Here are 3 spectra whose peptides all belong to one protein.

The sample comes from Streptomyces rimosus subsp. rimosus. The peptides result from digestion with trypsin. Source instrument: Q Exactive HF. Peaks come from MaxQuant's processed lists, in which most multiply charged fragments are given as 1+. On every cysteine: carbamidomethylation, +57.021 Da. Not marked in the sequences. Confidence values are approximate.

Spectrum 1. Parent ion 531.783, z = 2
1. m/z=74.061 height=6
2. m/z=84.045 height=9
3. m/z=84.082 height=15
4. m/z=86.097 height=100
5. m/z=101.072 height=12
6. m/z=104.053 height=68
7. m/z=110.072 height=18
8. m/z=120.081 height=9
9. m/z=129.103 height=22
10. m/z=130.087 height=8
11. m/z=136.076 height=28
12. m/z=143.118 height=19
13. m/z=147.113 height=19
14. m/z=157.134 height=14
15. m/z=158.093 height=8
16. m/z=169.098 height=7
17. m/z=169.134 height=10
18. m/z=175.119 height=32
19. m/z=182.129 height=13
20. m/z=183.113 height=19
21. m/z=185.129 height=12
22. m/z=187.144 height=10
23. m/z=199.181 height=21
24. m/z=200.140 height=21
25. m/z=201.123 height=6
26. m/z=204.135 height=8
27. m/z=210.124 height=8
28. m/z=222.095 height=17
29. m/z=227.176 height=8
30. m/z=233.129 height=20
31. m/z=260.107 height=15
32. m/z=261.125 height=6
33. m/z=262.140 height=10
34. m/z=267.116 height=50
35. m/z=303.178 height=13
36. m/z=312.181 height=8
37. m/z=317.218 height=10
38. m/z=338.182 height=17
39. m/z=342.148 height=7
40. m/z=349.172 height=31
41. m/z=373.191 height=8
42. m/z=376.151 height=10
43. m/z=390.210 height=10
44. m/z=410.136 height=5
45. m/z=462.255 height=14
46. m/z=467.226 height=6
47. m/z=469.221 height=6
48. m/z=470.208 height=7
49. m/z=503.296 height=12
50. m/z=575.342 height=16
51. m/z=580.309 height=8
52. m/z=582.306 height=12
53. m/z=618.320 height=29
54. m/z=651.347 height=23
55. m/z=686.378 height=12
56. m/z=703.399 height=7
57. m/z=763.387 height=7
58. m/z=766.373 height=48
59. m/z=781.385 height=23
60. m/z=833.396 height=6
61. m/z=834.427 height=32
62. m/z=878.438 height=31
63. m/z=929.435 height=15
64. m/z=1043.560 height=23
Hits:
1. LAPYDIAGSR - very strong
Peak labels: Imm-L/I (86.097), Imm-Y (136.076), a2 (157.134), y1-NH3 (158.093), y1 (175.119), b2 (185.129), PYD internal (376.151), y4 (390.210), y5 (503.296), y6 (618.320), y7 (781.385), y8 (878.438)
Looks chimeric with: QVMQLISDK (2+), giving y1 (147.113), y2 (262.140), y3 (349.172), y4 (462.255), y5 (575.342), y6 (703.399)

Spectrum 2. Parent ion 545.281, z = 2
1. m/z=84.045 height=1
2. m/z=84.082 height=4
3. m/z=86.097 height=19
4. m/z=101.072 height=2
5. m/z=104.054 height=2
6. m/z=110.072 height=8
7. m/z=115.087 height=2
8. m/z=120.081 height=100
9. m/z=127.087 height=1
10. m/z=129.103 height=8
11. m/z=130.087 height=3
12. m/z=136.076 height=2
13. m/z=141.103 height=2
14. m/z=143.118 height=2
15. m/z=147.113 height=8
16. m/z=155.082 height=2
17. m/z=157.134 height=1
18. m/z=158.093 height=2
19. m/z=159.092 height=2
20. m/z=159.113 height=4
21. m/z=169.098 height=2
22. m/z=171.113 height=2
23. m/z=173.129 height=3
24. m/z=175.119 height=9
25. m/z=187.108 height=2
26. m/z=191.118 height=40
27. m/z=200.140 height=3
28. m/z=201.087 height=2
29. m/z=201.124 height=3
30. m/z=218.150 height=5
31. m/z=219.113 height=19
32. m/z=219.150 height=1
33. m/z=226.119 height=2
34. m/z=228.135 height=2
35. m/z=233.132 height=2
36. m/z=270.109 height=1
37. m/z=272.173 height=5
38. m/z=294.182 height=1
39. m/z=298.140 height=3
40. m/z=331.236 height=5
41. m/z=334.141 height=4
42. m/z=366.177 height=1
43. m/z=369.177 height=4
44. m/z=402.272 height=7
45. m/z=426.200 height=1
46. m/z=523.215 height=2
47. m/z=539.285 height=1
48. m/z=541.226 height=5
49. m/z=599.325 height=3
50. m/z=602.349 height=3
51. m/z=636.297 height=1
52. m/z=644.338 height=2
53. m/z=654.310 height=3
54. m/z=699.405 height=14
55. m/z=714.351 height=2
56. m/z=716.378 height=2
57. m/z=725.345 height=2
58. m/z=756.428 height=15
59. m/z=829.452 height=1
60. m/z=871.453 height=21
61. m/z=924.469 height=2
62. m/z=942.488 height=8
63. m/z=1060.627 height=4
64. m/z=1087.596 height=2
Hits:
1. FADGPAEALAK - very strong
Peak labels: Imm-E-H2O (84.045), Imm-K-NH3 (84.082), Imm-L/I (86.097), Imm-F (120.081), GP-CO internal (127.087), y1-H2O (129.103), y1-NH3 (130.087), PA-CO internal (141.103), y1 (147.113), GP internal (155.082), PA internal (169.098), a2 (191.118), y2-H2O (200.140), AE internal (201.087), y2-NH3 (201.124), y2 (218.150), b2 (219.113), GPA internal (226.119), DGP internal (270.109), PAE internal (298.140), y3 (331.236), b3 (334.141), PAEA internal (369.177), y4 (402.272), y6 (602.349), y7 (699.405), y8 (756.428), y9 (871.453), y10 (942.488)

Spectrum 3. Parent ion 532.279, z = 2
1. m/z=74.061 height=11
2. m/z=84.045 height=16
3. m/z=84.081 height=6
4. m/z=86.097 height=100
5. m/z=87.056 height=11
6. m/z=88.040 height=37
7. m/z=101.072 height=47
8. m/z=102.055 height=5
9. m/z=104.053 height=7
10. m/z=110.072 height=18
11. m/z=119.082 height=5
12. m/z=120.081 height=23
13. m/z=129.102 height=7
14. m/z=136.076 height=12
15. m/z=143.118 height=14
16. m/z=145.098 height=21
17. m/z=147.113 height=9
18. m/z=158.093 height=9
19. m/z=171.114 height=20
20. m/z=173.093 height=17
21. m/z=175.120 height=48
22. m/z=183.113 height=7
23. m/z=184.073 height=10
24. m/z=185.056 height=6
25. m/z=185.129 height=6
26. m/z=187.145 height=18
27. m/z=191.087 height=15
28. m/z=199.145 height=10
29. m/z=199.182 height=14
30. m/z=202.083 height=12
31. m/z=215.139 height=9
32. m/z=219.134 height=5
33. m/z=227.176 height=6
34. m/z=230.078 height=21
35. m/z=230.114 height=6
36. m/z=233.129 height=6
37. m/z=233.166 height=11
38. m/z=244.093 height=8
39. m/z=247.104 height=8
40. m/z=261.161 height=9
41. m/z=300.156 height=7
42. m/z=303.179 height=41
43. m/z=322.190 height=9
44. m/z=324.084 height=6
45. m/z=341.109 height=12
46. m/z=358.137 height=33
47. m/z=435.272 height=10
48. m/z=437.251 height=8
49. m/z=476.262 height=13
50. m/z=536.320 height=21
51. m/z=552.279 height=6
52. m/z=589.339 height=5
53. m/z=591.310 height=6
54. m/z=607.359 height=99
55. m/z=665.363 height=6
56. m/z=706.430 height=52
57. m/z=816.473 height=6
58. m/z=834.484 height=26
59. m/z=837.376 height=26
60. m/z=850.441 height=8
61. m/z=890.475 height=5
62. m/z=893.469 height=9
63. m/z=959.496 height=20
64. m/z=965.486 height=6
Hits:
1. NDQVATLFR - very strong
Peak labels: Imm-T (74.061), Imm-Q-NH3 (84.045), Imm-L/I (86.097), a1 (87.056), Imm-D (88.040), Imm-Q (101.072), Imm-F (120.081), VA-CO internal (143.118), AT-CO internal (145.098), y1-NH3 (158.093), VA internal (171.114), AT internal (173.093), y1 (175.120), TL-CO internal (187.145), a2 (202.083), TL internal (215.139), b2 (230.078), LF-CO internal (233.166), DQ internal (244.093), LF internal (261.161), y2 (322.190), b3-NH3 (341.109), b3 (358.137), y3 (435.272), y4 (536.320), y5 (607.359), y6 (706.430), y7-H2O (816.473), y7 (834.484)

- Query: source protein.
  Argininosuccinate lyase (argH, A0ABY3ZA43).

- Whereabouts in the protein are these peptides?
  FADGPAEALAK (15-25), LAPYDIAGSR (36-45), NDQVATLFR (117-125).

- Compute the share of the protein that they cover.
  6% of the sequence (30 out of 475 residues).